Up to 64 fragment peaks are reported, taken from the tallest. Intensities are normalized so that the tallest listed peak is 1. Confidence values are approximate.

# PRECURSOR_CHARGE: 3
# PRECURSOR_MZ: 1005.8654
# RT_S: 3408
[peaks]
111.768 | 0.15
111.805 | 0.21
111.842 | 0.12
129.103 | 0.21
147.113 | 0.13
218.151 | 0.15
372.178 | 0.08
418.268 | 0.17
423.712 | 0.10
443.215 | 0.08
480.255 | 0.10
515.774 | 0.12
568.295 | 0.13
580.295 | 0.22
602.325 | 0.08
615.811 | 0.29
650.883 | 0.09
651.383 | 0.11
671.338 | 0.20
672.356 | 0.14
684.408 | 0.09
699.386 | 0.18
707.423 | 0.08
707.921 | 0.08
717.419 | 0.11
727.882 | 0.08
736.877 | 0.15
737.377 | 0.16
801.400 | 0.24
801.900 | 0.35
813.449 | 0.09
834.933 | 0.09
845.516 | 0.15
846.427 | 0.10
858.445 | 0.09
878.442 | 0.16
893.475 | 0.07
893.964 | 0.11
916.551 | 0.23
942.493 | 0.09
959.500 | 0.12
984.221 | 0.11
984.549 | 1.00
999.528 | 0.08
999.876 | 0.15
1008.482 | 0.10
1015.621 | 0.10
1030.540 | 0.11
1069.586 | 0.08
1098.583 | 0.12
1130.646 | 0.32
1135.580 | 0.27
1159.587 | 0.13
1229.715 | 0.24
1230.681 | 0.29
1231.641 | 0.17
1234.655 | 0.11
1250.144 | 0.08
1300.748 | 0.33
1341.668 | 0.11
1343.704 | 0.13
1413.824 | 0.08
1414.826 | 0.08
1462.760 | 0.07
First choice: TVREVVEEGVQDIVDLVKEFEEINAR
Reliability: 0.99
Theoretical neutral mass: 3014.5560 Da
Mass error: +6.1 ppm
Explained intensity: 20%
Backbone bonds with an ion: 13 of 25
Species: Nitratidesulfovibrio vulgaris
Observed mass: 3014.574 Da
Order not fixed by the main ion series: T1-V6, Q11-D12, K18-E19, F20-E21, E22-R26
Interpreted peaks: 568.295 = y9++, 602.325 = y5, 671.338 = b12++, 684.408 = b6, 727.882 = b13++, 813.449 = b7, 834.933 = b15++, 878.442 = y7, 942.493 = b8, 959.500 = y16++, 999.528 = b9, 1069.586 = b19++, 1098.583 = b10, 1135.580 = y9, 1234.655 = y10, 1341.668 = b12, 1462.760 = y12
Apparently also in the isolation window: VSRDAAVM[Oxidation]LAEALEEIAVDVAKEAVSLAK (3+), giving 147.113 = y1, 218.151 = y2, 418.268 = y4, 699.386 = b7, 717.419 = y7, 845.516 = y8, 916.551 = y9, 1015.621 = y10, 1030.540 = b10, 1130.646 = y11, 1159.587 = b11, 1229.715 = y12, 1300.748 = y13, 1343.704 = b13

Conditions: Organisms in this study: Nitratidesulfovibrio vulgaris str. Hildenborough and Methanococcus maripaludis S2. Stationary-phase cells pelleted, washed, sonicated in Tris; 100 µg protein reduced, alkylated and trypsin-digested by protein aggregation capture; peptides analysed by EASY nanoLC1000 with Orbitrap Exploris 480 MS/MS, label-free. Digestion was done with trypsin. Spectra were acquired by HCD fragmentation; the instrument was Orbitrap Exploris 480.